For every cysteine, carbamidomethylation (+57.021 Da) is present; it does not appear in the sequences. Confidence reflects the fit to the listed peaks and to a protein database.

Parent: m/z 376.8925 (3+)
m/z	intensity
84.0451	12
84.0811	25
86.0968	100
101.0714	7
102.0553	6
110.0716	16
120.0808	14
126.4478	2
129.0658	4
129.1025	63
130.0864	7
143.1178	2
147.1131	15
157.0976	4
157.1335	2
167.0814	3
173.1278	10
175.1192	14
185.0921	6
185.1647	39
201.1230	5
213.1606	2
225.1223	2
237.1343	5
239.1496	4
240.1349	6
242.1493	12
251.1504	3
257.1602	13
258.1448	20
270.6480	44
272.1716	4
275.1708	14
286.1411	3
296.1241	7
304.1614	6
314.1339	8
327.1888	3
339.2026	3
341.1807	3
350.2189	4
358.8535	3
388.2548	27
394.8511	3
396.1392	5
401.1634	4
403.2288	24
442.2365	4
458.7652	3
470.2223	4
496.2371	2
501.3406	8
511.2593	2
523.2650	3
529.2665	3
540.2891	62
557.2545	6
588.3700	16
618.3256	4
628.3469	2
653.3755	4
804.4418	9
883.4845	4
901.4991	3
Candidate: VKPSESLIQK
Certainty: confident
Formula: C50H89N13O16 | Calculated monoisotopic mass: 1127.6550 Da | Explained intensity: 51% | Organism: Sordaria macrospora | Observed mass: 1127.656 Da | Order not fixed by the main ion series: V1-K2, S4-E5
Identified fragments: 147.1131 is y1, 275.1708 is y2, 388.2548 is y3, 501.3406 is y4, 588.3700 is y5, 804.4418 is y7, 901.4991 is y8, 129.1025 is y1-H2O, 130.0864 is y1-NH3, 257.1602 is y2-H2O, 258.1448 is y2-NH3, 883.4845 is y8-H2O, 296.1241 is internal PSE-H2O, 314.1339 is internal PSE, 401.1634 is internal PSES, 84.0451 is immonium E-H2O, 84.0811 is immonium K-NH3, 86.0968 is immonium L/I, 101.0714 is immonium Q, 102.0553 is immonium E

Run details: The sample was prepared from Sordaria macrospora. Experimental condition: strain: R19027 (wild type); genotype: wild type; genome: PRJNA391581; material: mycelium; time: 7 days; medium: BMM liquid medium; method: trypsin digestion, pH 8. Proteolysis was carried out with trypsin.